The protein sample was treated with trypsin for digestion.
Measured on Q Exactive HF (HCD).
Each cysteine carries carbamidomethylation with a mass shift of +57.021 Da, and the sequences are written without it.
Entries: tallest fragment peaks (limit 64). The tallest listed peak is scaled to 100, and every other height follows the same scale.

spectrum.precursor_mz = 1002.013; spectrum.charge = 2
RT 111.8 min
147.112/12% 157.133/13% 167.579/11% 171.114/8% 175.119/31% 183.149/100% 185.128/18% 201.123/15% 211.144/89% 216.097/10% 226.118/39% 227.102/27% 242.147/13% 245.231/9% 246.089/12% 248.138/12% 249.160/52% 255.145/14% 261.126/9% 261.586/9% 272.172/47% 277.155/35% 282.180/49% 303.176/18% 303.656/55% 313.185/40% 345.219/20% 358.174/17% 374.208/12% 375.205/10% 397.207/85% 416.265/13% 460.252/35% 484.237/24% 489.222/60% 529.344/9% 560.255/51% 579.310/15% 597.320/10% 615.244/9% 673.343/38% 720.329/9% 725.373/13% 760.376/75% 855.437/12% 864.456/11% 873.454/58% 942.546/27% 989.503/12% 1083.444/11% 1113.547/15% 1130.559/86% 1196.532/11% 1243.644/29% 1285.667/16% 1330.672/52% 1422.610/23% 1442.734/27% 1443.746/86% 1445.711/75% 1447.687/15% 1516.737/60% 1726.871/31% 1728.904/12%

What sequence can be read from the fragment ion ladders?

Precursor m/z 1002.013 at 2+ works out to 2002.011 Da neutral mass.

The y-ion series, read from the C-terminus, with a start of 19.018 (water plus a proton):
y1 175.119: +156.101 = R
y2 272.172: +97.053 = P
y4 489.222: +217.050 = perhaps C(+57.02) + G (order unknown)
y5 560.255: +71.033 = A
y(n) 873.454: +313.199 = an unresolved gap
y(n) 1445.711: +572.257 = an unresolved gap
y(n) 1516.737: +71.026 = A
y(n) 1726.871: +210.134 = perhaps L/I + P (order unknown)
Subtract the last y ion from the whole peptide (MH+): 276.15 = perhaps L/I + Y (order unknown)

Reading the b ions from the N-terminus, with a proton (1.007) as the start:
b2 277.155: +276.148 = perhaps L/I + Y (order unknown)
b3 374.208: +97.053 = P
b(n) 673.343: +299.135 = an unresolved gap
b(n) 760.376: +87.033 = S
b(n) 1130.559: +370.183 = an unresolved gap
b(n) 1243.644: +113.085 = L/I
b(n) 1330.672: +87.028 = S
b(n) 1443.746: +113.074 = L/I

Between the cleavages of b 374.208 and y 1516.737, by the precursor mass: 113.08 = L/I
Between the cleavages of b 673.343 and y 1445.711, by the precursor mass: 115.03 = D

These singly charged ions give only part of the sequence: (276.148 Da)PLADS(370.183 Da)LSLA(217.050 Da)PR. L stands for leucine or isoleucine, which have the same mass.

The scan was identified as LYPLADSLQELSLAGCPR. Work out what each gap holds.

276.148 Da is LY, whose residues add up to 276.147.
370.183 Da is LQE, whose residues add up to 370.185.
217.050 Da is GC(+57.02), whose residues add up to 217.052.
Its calculated mass is 2002.019 Da, and the precursor gives 2002.011.

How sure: very high, 99%
Assignments: 183.15 = int PL-CO, 211.14 = int PL, 1130.56 = b10, 1443.75 = b13, 397.21 = int PLAD, 760.38 = b7, 1445.71 = y13, 1516.74 = y14, 489.22 = y4, 873.45 = y8, 249.16 = a2, 1330.67 = b12, 560.26 = y5, 282.18 = int PLA, 272.17 = y2, 673.34 = b6, 277.16 = b2, 1726.87 = y16, 175.12 = y1, 1243.64 = b11, 484.24 = int PLADS, 185.13 = int LA, 1113.55 = b10-NH3, 201.12 = int SL, 255.15 = y2-NH3, 242.15 = int LQ, 157.13 = int LA-CO, 374.21 = b3, 855.44 = y8-H2O, 597.32 = int PLADSL